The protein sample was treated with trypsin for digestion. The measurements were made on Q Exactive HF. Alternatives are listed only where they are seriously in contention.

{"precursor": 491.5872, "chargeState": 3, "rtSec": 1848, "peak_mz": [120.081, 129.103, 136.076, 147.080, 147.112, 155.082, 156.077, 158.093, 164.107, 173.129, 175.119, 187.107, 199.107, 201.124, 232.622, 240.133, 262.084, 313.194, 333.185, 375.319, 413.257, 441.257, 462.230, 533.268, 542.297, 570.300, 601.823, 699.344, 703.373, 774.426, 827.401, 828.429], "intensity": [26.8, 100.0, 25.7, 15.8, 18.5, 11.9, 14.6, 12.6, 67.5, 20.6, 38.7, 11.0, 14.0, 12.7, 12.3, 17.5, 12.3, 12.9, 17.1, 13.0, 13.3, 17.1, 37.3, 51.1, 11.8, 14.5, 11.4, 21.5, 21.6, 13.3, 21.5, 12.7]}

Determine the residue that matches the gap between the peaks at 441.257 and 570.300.
The gap amounts to 129.043; the matching residue is glutamate (E) at residue mass 129.043.

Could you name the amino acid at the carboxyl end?
That is arginine (R).

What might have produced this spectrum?
RGVQEEAGLAETGR [very high, 99%]

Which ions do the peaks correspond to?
{"y1": 175.119, "y3": 333.185, "y4": 462.230, "y5": 533.268, "y7": 703.373, "b4": 441.257, "b5": 570.300, "b6": 699.344, "b8": 827.401, "y1-NH3": 158.093}

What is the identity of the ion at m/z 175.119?
For m/z 175.119, the assignment is y1: the last residue (R), charge 1+.

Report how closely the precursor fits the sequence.
The calculated value is m/z 491.5866, and the resulting error is +1.3 ppm.

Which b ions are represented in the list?
b4, b5, b6 and b8.